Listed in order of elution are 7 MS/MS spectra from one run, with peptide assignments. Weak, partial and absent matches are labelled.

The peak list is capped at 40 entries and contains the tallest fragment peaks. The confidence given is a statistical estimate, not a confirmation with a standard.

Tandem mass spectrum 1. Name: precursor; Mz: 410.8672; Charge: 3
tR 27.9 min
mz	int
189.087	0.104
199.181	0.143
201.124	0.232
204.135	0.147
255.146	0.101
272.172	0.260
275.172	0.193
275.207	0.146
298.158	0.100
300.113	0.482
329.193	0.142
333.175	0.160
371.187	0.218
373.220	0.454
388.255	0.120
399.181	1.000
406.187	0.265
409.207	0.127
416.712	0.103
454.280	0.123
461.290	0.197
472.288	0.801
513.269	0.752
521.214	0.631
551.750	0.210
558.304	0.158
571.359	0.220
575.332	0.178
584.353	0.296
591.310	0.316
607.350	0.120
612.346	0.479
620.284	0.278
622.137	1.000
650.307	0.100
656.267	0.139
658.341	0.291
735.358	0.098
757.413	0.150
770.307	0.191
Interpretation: C[Pyro-carbamidomethyl]RVPC[Carbamidomethyl]NWKK
Est. probability: 0.75
Other contenders: something else - 0.25
Precursor neutral mass: 1229.580 Da
Fragment ions: 275.207 = y2; 300.113 = b2; 371.187 = a3; 399.181 = b3; 416.712 = y6 2+; 461.290 = y3; 558.304 = y4-NH3; 575.332 = y4; 656.267 = b5; 735.358 = y5; 770.307 = b6

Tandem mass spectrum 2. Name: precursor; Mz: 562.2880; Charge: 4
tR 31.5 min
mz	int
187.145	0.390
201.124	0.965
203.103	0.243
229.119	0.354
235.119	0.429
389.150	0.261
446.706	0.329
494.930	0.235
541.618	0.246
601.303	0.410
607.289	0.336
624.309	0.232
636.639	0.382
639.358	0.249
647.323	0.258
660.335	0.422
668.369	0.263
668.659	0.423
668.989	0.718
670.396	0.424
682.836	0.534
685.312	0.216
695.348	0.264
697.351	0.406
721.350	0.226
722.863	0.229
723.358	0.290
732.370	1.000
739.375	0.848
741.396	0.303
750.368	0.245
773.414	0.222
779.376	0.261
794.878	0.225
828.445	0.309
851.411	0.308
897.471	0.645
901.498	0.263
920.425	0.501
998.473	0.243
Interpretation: no peptide assigned
Precursor neutral mass: 2245.123 Da

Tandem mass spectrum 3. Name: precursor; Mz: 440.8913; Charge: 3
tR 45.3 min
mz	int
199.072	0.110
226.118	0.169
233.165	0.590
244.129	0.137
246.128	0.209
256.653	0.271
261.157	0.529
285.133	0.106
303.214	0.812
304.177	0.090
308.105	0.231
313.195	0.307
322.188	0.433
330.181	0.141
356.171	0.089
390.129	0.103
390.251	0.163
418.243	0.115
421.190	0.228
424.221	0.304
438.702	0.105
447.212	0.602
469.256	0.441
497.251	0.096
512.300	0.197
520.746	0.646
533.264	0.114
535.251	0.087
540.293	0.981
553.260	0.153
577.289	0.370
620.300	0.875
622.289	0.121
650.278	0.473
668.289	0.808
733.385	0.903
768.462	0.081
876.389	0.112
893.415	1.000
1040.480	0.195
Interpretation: ALHFAIS[Formyl]EYNK
Est. probability: 0.90
Precursor neutral mass: 1319.652 Da
Fragment ions: 244.129 = y2-NH3; 261.157 = y2; 304.177 = b3-H2O; 322.188 = b3; 356.171 = internal HFA; 424.221 = y3; 469.256 = b4; 512.300 = a5; 535.251 = y4-H2O; 540.293 = b5; 553.260 = y4; 650.278 = y5-H2O; 668.289 = y5

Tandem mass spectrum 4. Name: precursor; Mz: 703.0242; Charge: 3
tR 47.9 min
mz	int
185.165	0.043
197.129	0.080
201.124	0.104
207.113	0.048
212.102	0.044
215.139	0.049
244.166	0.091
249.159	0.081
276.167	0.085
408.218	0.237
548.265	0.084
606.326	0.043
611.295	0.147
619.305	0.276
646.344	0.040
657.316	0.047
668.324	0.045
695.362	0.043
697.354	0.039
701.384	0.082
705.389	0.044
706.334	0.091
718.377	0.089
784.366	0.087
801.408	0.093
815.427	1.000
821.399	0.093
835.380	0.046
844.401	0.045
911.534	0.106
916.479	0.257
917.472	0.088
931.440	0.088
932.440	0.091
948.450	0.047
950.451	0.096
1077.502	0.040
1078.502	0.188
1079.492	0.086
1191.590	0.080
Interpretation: AYKSELEEQLTPVAE[Methyl]ETR
Est. probability: 0.45
Other contenders: AYKSELEEQLTPVAEE[Methyl]TR - 0.45
Localization is not certain.
Precursor neutral mass: 2106.051 Da
Fragment ions for the first candidate: 197.129 = internal PV; 207.113 = a2; 215.139 = internal LT; 276.167 = y2; 408.218 = y7 2+; 548.265 = y4; 619.305 = y5; 695.362 = b12 2+; 697.354 = precursor-NH3 3+; 718.377 = y6; 815.427 = y7; 821.399 = b7; 916.479 = y8; 932.440 = b8-H2O; 950.451 = b8; 1078.502 = b9; 1191.590 = b10

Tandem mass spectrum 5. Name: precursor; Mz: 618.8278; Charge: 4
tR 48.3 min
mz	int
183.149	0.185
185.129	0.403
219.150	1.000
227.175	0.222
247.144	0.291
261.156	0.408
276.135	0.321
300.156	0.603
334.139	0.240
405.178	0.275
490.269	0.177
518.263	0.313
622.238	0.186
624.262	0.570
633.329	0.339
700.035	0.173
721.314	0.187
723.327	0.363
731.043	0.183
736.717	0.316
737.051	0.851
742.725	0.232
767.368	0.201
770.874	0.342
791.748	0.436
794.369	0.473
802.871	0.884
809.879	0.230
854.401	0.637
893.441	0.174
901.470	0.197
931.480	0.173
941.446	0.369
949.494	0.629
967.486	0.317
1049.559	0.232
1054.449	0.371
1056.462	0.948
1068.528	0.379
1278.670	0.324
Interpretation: VFQSLPHE[Methyl]NKPLTLSNYQTNK
Est. probability: 0.75
Other contenders: VFQSLPHENK[Methyl]PLTLSNYQTNK - 0.05; something else - 0.20
Localization is not certain.
Precursor neutral mass: 2471.282 Da
Fragment ions for the first candidate: 219.150 = a2; 247.144 = b2; 261.156 = y2; 490.269 = y4; 633.329 = y16 3+; 700.035 = y18 3+; 742.725 = y19 3+; 767.368 = y6; 791.748 = y20 3+; 854.401 = y7; 949.494 = y16 2+; 967.486 = y8; 1049.559 = y18 2+; 1068.528 = y9; 1278.670 = y11

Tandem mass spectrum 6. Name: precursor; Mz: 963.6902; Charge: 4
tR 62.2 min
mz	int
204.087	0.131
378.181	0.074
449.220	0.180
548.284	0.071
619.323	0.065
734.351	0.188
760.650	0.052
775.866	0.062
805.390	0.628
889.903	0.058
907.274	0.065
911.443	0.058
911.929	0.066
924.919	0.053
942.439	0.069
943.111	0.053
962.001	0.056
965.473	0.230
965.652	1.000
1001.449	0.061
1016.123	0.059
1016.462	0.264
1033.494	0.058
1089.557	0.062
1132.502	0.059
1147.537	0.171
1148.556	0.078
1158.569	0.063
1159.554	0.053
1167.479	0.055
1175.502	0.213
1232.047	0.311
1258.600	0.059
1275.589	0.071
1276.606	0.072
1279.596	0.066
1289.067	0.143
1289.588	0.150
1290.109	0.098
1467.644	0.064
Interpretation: YWC[Carbamidomethyl]NDGKTPGAVNAC[Carbamidomethyl]HLSC[Carbamidomethyl]SALLQDNIADAVAC[Carbamidomethyl]AK with an M+1 precursor
Est. probability: 0.70
Other contenders: YWC[Carbamidomethyl]NDGKTPGAVNAC[Carbamidomethyl]HLSC[Carbamidomethyl]SALLQ[Deamidated]DNIADAVAC[Carbamidomethyl]AK - 0.10; something else - 0.20
The extra dalton could be deamidation or an isotope peak.
Precursor neutral mass: 3850.732 Da (M+1 peak)
Fragment ions for the first candidate: 378.181 = y3; 449.220 = y4; 548.284 = y5; 619.323 = y6; 734.351 = y7; 805.390 = y8; 1016.123 = b27 3+; 1016.462 = b18 2+; 1147.537 = y11; 1175.502 = b21 2+; 1232.047 = b22 2+; 1275.589 = y12; 1279.596 = b23-H2O 2+

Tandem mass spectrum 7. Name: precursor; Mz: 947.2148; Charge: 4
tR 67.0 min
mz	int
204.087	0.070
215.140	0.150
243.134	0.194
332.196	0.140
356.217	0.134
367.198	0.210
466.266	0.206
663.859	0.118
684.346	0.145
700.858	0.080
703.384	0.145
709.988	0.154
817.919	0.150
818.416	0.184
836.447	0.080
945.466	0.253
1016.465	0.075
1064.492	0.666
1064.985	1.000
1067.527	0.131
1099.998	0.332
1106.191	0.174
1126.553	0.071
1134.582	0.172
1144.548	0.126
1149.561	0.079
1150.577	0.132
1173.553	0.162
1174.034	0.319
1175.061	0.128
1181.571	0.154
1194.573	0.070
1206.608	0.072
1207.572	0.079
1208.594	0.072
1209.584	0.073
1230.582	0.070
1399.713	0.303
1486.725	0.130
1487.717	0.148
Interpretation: ELILDLEKNEQLFAPSYTETHYTSSGNPQTTTR with an M+2 precursor
Est. probability: 0.45
Other contenders: ELILDLEKN[Deamidated]EQLFAPSYTETHYTSSGNPQTTTR with an M+1 precursor - 0.25; ELILDLEKNEQLFAPSYTETHYTSSGN[Deamidated]PQTTTR with an M+1 precursor - 0.10; ELILDLEKNEQ[Deamidated]LFAPSYTETHYTSSGNPQTTTR with an M+1 precursor - 0.05
The extra dalton could be deamidation or an isotope peak.
Precursor neutral mass: 3784.830 Da (M+2 peak)
Fragment ions for the first candidate: 215.140 = a2; 243.134 = b2; 356.217 = b3; 703.384 = y6; 709.988 = y19 3+; 1064.492 = y19 2+; 1064.985 = y19 2+ iso1; 1067.527 = y28 3+; 1099.998 = y20 2+; 1149.561 = y11; 1173.553 = y21 2+

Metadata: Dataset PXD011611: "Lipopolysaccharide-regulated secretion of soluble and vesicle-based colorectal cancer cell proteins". The biological material was derived from Homo sapiens. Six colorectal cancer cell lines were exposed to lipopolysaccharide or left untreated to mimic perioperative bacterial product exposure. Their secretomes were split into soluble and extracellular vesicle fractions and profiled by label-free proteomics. Sample details: health: colorectal cancer. For digestion, trypsin was used. MS/MS on Q Exactive, fragmentation by HCD.